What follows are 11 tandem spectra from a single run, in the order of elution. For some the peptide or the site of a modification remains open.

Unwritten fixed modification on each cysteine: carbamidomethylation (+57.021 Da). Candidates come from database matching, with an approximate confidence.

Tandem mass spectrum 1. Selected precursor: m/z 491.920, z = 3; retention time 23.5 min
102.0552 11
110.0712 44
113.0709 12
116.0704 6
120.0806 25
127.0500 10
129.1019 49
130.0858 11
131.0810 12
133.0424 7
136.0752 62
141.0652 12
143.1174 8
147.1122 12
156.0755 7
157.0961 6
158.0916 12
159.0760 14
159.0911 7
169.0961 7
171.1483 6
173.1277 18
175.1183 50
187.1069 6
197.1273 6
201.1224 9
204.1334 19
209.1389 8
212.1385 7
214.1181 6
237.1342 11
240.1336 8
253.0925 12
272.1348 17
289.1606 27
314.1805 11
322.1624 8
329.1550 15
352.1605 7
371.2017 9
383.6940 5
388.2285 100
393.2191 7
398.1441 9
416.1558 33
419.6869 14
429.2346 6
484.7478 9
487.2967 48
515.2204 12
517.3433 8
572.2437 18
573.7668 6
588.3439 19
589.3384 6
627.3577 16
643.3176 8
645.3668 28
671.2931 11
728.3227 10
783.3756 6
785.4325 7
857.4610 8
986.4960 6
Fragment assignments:
  175.1183 y1 +R
  289.1606 y2 +N
  388.2285 y3 +V
  487.2967 y4 +V
  588.3439 y5 +T
  645.3668 y6 +G
  416.1558 b3 +YDH
  515.2204 b4 +V
  572.2437 b5 +G
  158.0916 y1-NH3
  272.1348 y2-NH3
  371.2017 y3-NH3
  627.3577 y6-H2O
  314.1805 y6-H2O^2
  393.2191 y8-H2O^2
  398.1441 b3-H2O
  129.1019 internal VG-CO
  131.0810 internal GT-CO
  141.0652 internal GT-H2O
  157.0961 internal VG
  159.0760 internal GT
  173.1277 internal TV-CO
  201.1224 internal TV
  209.1389 internal HV-CO
  214.1181 internal VN
  237.1342 internal HV
  253.0925 internal DH
  352.1605 internal DHV
  110.0712 imm(H)
  136.0752 imm(Y)
Plausible peptides:
  YDHVGVGTGTVVNR - 0.99
Elemental formula: C63H100N20O21 | Cleavages seen: 9 of 13 | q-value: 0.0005 | Neutral mass: 1472.738 Da

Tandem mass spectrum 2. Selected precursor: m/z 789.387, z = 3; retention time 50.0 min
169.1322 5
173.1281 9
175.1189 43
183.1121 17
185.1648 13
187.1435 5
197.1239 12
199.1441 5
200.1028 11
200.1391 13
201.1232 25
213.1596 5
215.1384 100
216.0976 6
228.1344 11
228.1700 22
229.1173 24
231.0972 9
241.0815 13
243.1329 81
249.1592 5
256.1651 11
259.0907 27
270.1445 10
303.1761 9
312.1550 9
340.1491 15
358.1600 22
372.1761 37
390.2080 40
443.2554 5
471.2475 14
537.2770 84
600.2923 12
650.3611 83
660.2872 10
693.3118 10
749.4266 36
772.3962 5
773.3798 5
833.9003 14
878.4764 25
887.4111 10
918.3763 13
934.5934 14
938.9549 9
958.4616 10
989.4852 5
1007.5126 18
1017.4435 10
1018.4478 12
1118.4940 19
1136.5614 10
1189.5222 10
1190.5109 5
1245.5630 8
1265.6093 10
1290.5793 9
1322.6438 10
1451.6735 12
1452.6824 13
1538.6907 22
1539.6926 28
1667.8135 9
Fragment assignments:
  175.1189 y1 +R
  303.1761 y2 +Q
  390.2080 y3 +S
  537.2770 y4 +F
  650.3611 y5 +L
  749.4266 y6 +V
  878.4764 y7 +E
  1007.5126 y8 +E
  1136.5614 y9 +E
  1265.6093 y10 +E
  1451.6735 y12 +GE
  1538.6907 y13 +S
  833.9003 y14^2 +K
  243.1329 b2 +LE
  372.1761 b3 +E
  471.2475 b4 +V
  600.2923 b5 +E
  938.9549 y16-H2O^2
  215.1384 a2
  185.1648 internal VL-CO
  201.1232 internal EV-CO
  213.1596 internal VL
  216.0976 internal SQ
  228.1700 internal VK
  229.1173 internal EV
  231.0972 internal EE-CO
  241.0815 internal EE-H2O
  259.0907 internal EE
  340.1491 internal EEV-H2O
  358.1600 internal EEV
  1452.6824 y12 13C
  1539.6926 y13 13C
Plausible peptides:
  LEEVEVKSGEEEEEVLFSQR picked at isotope +1 - 0.99
Elemental formula: C101H161N25O40 | Cleavages seen: 17 of 19 | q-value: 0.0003 | Neutral mass: 2365.139 Da (M+1 peak)

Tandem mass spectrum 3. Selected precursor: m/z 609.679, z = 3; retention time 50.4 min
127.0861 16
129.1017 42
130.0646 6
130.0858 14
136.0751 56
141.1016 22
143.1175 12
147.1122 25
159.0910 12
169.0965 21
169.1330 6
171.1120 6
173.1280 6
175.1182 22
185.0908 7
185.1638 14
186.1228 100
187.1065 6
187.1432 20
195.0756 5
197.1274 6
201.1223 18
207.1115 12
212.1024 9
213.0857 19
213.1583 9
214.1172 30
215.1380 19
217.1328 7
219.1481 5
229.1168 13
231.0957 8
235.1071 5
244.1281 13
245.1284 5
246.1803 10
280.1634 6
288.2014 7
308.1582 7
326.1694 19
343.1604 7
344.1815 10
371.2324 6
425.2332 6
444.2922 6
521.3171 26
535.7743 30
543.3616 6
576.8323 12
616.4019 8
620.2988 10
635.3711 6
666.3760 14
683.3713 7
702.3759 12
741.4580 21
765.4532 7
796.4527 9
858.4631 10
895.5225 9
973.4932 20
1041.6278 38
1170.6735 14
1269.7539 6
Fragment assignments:
  147.1122 y1 +K
  246.1803 y2 +V
  616.4019 y5 +KEI
  1041.6278 y9
  521.3171 y9^2
  1170.6735 y10 +E
  635.3711 y11^2 +V
  214.1172 b2 +NV
  343.1604 b3 +E
  129.1017 y1-H2O
  130.0858 y1-NH3
  576.8323 y10-H2O^2
  186.1228 a2
  308.1582 internal VEP-H2O
  326.1694 internal VEP
  344.1815 internal ETL
  683.3713 internal PNTIKE
Plausible peptides:
  NVETLVEPNTIKEIVK picked at isotope +1 - 0.99
Elemental formula: C81H140N20O27 | Cleavages seen: 8 of 15 | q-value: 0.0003 | Neutral mass: 1826.015 Da (M+1 peak)

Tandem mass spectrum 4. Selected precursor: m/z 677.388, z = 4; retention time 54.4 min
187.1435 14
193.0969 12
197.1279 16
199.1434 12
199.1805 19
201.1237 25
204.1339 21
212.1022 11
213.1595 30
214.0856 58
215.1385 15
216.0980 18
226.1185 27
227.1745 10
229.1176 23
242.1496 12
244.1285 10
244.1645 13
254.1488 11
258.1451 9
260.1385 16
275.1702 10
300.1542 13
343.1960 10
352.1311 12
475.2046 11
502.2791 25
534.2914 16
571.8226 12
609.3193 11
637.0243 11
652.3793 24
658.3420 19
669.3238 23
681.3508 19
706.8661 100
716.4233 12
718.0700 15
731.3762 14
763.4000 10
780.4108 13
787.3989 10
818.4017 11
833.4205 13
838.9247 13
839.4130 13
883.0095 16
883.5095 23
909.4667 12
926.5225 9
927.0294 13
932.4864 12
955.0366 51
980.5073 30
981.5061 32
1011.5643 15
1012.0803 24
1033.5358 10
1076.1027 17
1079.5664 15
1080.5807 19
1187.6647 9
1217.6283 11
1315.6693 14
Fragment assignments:
  652.3793 y12^2
  716.4233 y13^2 +K
  883.0095 y16^2 +GYL
  926.5225 y17^2 +S
  955.0366 y18^2 +G
  637.0243 y18^3
  1011.5643 y19^2 +L
  1076.1027 y20^2 +E
  213.1595 b2 +LV
  883.5095 y16^2 13C
  927.0294 y17^2 13C
Plausible peptides:
  LVATAVELGSGYLKPVASDRPVPIPR picked at isotope +1 - 0.90
Elemental formula: C123H205N33O35 | Cleavages seen: 8 of 25 | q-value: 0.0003 | Neutral mass: 2705.523 Da (M+1 peak)

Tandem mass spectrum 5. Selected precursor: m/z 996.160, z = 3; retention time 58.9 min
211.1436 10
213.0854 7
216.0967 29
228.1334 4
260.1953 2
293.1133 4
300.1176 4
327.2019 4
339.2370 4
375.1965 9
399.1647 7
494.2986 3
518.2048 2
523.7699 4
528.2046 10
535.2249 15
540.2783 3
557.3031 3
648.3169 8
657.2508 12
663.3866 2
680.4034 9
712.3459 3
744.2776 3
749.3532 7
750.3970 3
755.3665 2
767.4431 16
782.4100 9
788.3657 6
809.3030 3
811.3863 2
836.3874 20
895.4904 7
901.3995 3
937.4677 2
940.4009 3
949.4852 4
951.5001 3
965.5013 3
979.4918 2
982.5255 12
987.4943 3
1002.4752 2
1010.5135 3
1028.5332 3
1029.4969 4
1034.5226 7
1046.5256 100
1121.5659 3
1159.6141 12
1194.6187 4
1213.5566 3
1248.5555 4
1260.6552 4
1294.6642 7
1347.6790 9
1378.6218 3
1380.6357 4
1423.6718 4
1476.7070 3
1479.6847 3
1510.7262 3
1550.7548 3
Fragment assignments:
  375.1965 y4
  535.2249 y5 +C
  648.3169 y6 +L
  749.3532 y7 +T
  836.3874 y8 +S
  949.4852 y9 +L
  1046.5256 y10 +P
  523.7699 y10^2
  1159.6141 y11 +L
  1260.6552 y12 +T
  1347.6790 y13 +S
  1476.7070 y14 +E
  1002.4752 y18^2
  216.0967 b2 +SQ
  782.4100 b7
  895.4904 b8 +L
  982.5255 b9 +S
  1194.6187 b11 +PD
  755.3665 b13^2 +WE
  518.2048 y5-NH3
  1028.5332 y10-H2O
  1029.4969 y10-NH3
  965.5013 b9-NH3
  811.3863 b14-NH3^2
  211.1436 internal PI
  213.0854 internal PD
  228.1334 internal NL
  300.1176 internal SPD
  339.2370 internal PIK
  399.1647 internal PDW
  528.2046 internal PDWE
  657.2508 internal PDWEE
  680.4034 internal PIKNNL
  744.2776 internal PDWEES
Plausible peptides:
  SQPIKNNLSPDWEESTLPLSTLCGGNK picked at isotope +1 - 0.99
Elemental formula: C128H205N35O45S | Cleavages seen: 16 of 26 | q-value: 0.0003 | Neutral mass: 2985.458 Da (M+1 peak)

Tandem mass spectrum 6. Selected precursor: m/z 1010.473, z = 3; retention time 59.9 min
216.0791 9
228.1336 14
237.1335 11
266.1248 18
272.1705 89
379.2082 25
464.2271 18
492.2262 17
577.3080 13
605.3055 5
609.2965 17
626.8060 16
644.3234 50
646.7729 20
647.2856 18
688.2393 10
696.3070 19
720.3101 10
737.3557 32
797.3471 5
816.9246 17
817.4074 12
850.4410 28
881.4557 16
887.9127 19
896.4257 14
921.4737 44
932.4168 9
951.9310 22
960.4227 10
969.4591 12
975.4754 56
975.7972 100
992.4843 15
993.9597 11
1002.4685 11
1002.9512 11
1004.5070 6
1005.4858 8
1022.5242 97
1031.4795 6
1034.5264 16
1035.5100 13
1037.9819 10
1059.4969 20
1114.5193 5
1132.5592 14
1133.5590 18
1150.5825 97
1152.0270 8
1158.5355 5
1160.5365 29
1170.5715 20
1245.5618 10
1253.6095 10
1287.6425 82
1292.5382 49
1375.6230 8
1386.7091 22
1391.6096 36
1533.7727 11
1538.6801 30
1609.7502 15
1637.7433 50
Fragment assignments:
  272.1705 y2 +PR
  1253.6095 y11
  797.3471 b7
  960.4227 b8 +Y
  1059.4969 b9 +V
  1245.5618 b10 +W
  975.4754 y8-NH3
  1637.7433 y15-NH3
  932.4168 a8
Plausible peptides:
  NPRDDAQYVWESENASSSFVVYPDPR picked at isotope +1 - 0.45
  NPRDDAQYVWESEN(+0.98)ASSSFVVYPDPR - 0.05
The 1 Da shift has two readings: isotope or deamidation.
Neutral mass: 3028.397 Da (M+1 peak)

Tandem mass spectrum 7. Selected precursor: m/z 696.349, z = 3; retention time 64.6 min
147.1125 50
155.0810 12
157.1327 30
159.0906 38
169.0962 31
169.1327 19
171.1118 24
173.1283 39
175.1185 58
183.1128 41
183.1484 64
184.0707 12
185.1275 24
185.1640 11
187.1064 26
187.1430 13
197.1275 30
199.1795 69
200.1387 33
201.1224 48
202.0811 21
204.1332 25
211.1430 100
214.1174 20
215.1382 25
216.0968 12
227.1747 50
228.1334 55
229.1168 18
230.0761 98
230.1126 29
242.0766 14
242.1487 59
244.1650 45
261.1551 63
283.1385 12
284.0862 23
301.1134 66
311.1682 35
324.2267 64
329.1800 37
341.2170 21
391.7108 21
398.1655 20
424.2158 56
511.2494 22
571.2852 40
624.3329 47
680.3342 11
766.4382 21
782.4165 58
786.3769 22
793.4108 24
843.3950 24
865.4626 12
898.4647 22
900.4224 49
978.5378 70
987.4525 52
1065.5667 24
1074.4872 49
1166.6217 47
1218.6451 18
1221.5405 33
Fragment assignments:
  147.1125 y1 +K
  204.1332 y2 +G
  261.1551 y3 +G
  424.2158 y4 +Y
  571.2852 y5 +F
  786.3769 y7 +SQ
  843.3950 y8 +G
  900.4224 y9 +G
  987.4525 y10 +S
  1074.4872 y11 +S
  1221.5405 y12 +F
  230.0761 b2 +ND
  301.1134 b3 +A
  398.1655 b4 +P
  511.2494 b5 +I
  624.3329 b6 +I
  187.1064 y2-NH3
  284.0862 b3-NH3
  202.0811 a2
  324.2267 internal PII
Plausible peptides:
  NDAPIIIQFSSGGSQFYGGK picked at isotope +1 - 0.99
Elemental formula: C94H140N24O30 | Cleavages seen: 16 of 19 | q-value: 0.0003 | Neutral mass: 2086.025 Da (M+1 peak)

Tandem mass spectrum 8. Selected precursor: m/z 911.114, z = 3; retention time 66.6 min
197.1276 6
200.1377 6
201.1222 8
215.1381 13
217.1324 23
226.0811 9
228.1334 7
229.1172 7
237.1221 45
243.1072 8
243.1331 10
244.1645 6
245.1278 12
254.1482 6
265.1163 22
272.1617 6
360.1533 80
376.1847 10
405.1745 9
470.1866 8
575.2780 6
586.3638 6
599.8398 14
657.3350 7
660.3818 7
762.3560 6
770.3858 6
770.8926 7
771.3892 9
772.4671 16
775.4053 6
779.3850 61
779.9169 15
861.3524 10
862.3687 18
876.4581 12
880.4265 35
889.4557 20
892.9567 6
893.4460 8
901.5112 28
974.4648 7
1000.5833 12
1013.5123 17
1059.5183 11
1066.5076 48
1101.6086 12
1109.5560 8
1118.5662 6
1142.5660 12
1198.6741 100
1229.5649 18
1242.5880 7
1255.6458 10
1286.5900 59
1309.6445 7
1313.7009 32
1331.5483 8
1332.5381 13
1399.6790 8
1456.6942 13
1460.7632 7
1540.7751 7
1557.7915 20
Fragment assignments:
  660.3818 y6
  775.4053 y7 +D
  876.4581 y8 +T
  1013.5123 y9 +H
  1142.5660 y10 +E
  1255.6458 y11 +L
  1540.7751 y14 +GDI
  770.8926 y14^2
  243.1331 b2 +IE
  215.1381 a2
  771.3892 y14^2 13C
Plausible peptides:
  IENQEGLENYGDILEHTDAIMVAR picked at isotope +1 - 0.55
  IENQEGLEN(+0.98)YGDILEHTDAIMVAR - 0.35
The 1 Da shift has two readings: isotope or deamidation.
Neutral mass: 2730.320 Da (M+1 peak)

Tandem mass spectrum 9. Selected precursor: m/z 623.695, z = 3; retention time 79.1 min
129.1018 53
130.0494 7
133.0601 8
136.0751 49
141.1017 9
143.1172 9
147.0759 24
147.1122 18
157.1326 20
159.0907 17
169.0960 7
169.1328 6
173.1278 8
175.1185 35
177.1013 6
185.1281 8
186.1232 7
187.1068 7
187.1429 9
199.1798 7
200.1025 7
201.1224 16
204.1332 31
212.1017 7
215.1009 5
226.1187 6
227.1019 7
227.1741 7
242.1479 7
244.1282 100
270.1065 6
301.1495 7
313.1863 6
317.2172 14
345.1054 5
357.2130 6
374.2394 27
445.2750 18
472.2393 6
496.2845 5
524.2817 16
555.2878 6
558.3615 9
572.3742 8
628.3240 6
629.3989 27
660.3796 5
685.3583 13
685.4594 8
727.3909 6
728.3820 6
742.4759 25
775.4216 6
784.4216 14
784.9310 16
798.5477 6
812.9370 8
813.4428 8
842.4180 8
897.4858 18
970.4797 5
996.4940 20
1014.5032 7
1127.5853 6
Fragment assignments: none
Plausible peptides: unassigned
Neutral mass: 1868.063 Da

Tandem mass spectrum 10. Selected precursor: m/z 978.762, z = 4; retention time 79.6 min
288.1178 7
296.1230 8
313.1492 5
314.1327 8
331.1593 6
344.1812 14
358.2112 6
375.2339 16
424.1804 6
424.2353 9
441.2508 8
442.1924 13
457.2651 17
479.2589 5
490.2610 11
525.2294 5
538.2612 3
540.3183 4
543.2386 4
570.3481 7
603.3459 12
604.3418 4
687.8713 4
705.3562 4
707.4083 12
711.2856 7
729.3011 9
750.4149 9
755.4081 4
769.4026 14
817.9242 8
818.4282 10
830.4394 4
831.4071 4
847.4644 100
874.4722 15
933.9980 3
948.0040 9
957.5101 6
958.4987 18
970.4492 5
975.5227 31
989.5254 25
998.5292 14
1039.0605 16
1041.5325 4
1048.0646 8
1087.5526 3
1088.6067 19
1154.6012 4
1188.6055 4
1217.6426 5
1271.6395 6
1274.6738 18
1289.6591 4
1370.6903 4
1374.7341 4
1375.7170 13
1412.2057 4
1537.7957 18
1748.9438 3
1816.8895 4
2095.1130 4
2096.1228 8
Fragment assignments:
  375.2339 y3 +SLR
  490.2610 y4 +D
  603.3459 y5 +L
  750.4149 y6 +F
  847.4644 y7 +P
  424.2353 y7^2
  975.5227 y8 +Q
  1088.6067 y9 +I
  1217.6426 y10 +E
  1274.6738 y11 +G
  1375.7170 y12 +T
  1816.8895 y16
  958.4987 y17^2 +V
  344.1812 b3 +TIE
  457.2651 b4 +I
  570.3481 b5 +I
  707.4083 b6 +H
  1374.7341 b12
  687.8713 b12^2
  1537.7957 b13 +Y
  769.4026 b13^2
  817.9242 b14^2 +P
  874.4722 b15^2 +I
  948.0040 b16^2 +F
  998.5292 b17^2 +T
  2095.1130 b18 +V
  1048.0646 b18^2
  1412.2057 b25^2
  358.2112 y3-NH3
  830.4394 y7-NH3
  957.5101 y8-H2O
  479.2589 y8-H2O^2
  989.5254 b17-H2O^2
  1039.0605 b18-H2O^2
  288.1178 internal TGE
  296.1230 internal PDT-H2O
  313.1492 internal TQT-H2O
  314.1327 internal PDT
  331.1593 internal TQT
  442.1924 internal PDTQ
  543.2386 internal PDTQT
  818.4282 b14^2 13C
  2096.1228 b18 13C
Plausible peptides:
  TIEIIHPLDRDAYPIFTVPDTQTGEIQPFLDSLR picked at isotope +1 - 0.99
Elemental formula: C178H276N44O55 | Cleavages seen: 21 of 33 | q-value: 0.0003 | Neutral mass: 3911.019 Da (M+1 peak)

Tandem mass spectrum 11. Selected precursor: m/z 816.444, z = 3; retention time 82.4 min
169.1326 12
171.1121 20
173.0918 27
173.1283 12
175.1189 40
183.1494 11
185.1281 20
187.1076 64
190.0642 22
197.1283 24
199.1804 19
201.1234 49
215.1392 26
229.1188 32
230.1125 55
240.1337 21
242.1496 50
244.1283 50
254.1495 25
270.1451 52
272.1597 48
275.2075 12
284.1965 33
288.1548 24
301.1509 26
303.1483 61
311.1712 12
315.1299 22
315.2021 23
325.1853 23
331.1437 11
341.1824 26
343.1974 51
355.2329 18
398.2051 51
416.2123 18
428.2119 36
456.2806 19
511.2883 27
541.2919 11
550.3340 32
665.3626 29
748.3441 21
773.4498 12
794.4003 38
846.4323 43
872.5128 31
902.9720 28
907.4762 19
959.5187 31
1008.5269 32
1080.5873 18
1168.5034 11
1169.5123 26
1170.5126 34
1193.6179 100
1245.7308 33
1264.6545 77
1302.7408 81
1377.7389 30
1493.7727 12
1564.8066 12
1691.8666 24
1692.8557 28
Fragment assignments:
  275.2075 y2 +KK
  550.3340 y4 +FQ
  665.3626 y5 +D
  794.4003 y6 +E
  907.4762 y7 +L
  1008.5269 y8 +T
  1193.6179 y10 +GQ
  1264.6545 y11 +A
  1377.7389 y12 +L
  1691.8666 y16
  846.4323 y16^2
  902.9720 y17^2 +L
  959.5187 y18^2 +I
  187.1076 b2 +SV
  288.1548 b3 +T
  416.2123 b5 +AG
  270.1451 b3-H2O
  341.1824 b4-H2O
  398.2051 b5-H2O
  511.2883 b6-H2O
  230.1125 internal TAG
  242.1496 internal AGI
  254.1495 internal VTA-H2O
  272.1597 internal VTA
  284.1965 internal GII
  315.1299 internal GAAD
  325.1853 internal QTL-H2O
  343.1974 internal QTL
  355.2329 internal AGII
  1692.8557 y16 13C
Plausible peptides:
  SVTAGIILGAADLAGQTLEDFQKK picked at isotope +1 - 0.99
Elemental formula: C108H180N28O36 | Cleavages seen: 15 of 23 | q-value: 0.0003 | Neutral mass: 2446.310 Da (M+1 peak)

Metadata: Sample source (organism): Phaeodactylum tricornutum. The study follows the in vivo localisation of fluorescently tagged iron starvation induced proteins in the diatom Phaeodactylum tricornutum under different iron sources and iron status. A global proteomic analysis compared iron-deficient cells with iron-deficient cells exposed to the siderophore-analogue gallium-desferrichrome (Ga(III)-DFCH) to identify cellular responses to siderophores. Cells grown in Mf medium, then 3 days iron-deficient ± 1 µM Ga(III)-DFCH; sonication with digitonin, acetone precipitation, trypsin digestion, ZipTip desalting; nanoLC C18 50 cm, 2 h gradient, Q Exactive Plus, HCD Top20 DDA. Sample conditions: material: cells. Proteolysis: trypsin. The experiment used Q Exactive Plus as its mass spectrometer.